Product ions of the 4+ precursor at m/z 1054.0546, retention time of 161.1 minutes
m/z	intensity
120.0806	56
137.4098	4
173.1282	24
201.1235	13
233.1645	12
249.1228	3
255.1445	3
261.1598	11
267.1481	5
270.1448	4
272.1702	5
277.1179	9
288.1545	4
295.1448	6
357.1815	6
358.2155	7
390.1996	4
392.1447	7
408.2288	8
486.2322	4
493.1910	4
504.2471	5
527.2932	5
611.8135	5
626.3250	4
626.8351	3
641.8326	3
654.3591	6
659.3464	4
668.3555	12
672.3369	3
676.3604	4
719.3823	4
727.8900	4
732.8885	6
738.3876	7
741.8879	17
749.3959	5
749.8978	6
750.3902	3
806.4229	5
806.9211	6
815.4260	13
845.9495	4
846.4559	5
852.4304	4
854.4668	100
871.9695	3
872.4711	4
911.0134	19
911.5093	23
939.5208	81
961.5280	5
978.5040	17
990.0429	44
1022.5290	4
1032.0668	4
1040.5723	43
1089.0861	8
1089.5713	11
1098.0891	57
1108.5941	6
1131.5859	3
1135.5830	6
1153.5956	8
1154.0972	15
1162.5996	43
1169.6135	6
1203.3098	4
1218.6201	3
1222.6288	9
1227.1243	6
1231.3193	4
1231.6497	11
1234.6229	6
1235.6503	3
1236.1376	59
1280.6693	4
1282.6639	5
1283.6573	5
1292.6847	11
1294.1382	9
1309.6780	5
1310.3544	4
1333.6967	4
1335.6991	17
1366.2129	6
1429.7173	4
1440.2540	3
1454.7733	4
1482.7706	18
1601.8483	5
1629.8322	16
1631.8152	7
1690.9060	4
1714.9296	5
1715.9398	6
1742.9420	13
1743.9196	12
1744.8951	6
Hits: {"SLSSFSVNRPFLFFIFEDTTGLPLFVGSVRNPNPSAPR": "99%"}
Modifications: none; Elemental formula: C196H294N50O54; Error: +2.3 ppm; Species: Homo sapiens; Measured neutral mass: 4212.189 Da
Explained peaks:
- 120.0806: imm F
- 173.1282: a2
- 201.1235: b2
- 233.1645: int(FL-28)
- 249.1228: int(FE-28)
- 255.1445: y2-17
- 261.1598: int(FL)
- 267.1481: int(FF-28)
- 270.1448: b3-18
- 272.1702: y2
- 277.1179: int(FE)
- 288.1545: b3
- 295.1448: int(FF)
- 357.1815: b4-18
- 390.1996: int(IFE)
- 392.1447: int(FED)
- 408.2288: int(FLF)
- 493.1910: int(FEDT)
- 504.2471: b5-18
- 527.2932: y5
- 611.8135: b11^2+
- 626.3250: y12^2+
- 659.3464: b12-18^2+
- 668.3555: b12^2+
- 732.8885: b13-18^2+
- 738.3876: y7
- 741.8879: b13^2+
- 749.3959: y14^2+
- 749.8978: y14^2+ iso1
- 806.4229: b14-18^2+
- 806.9211: b14-17^2+
- 815.4260: b14^2+
- 845.9495: y16-17^2+
- 846.4559: y16-17^2+ iso1
- 852.4304: y8
- 854.4668: y16^2+
- 871.9695: b15^2+
- 872.4711: b15^2+ iso1
- 911.0134: y17^2+
- 911.5093: y17^2+ iso1
- 939.5208: y18^2+
- 978.5040: b9
- 990.0429: y19^2+
- 1032.0668: y20-17^2+
- 1040.5723: y20^2+
- 1089.0861: y21-18^2+
- 1098.0891: y21^2+
- 1153.5956: y22-18^2+
- 1154.0972: y22-17^2+
- 1162.5996: y22^2+
- 1222.6288: b11
- 1227.1243: y23-18^2+
- 1231.3193: y33^3+
- 1231.6497: y33^3+ iso1
- 1234.6229: y12-17
- 1236.1376: y23^2+
- 1283.6573: y24-18^2+
- 1292.6847: y24^2+
- 1333.6967: y13-17
- 1335.6991: b12
- 1366.2129: y25^2+
- 1454.7733: a13
- 1482.7706: b13
- 1601.8483: a14
- 1629.8322: b14
- 1690.9060: y16-17
- 1714.9296: a15
- 1715.9398: a15 iso1
- 1742.9420: b15
- 1744.8951: y31-17^2+

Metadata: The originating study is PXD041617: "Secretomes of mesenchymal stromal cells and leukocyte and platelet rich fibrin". Derived from Homo sapiens. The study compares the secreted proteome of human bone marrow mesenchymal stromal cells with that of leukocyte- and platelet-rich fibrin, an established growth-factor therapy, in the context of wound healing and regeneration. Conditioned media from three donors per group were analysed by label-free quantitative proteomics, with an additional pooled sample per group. Digestion protease: trypsin. The fragmentation method was HCD, and the measurements were made on LTQ Orbitrap Elite.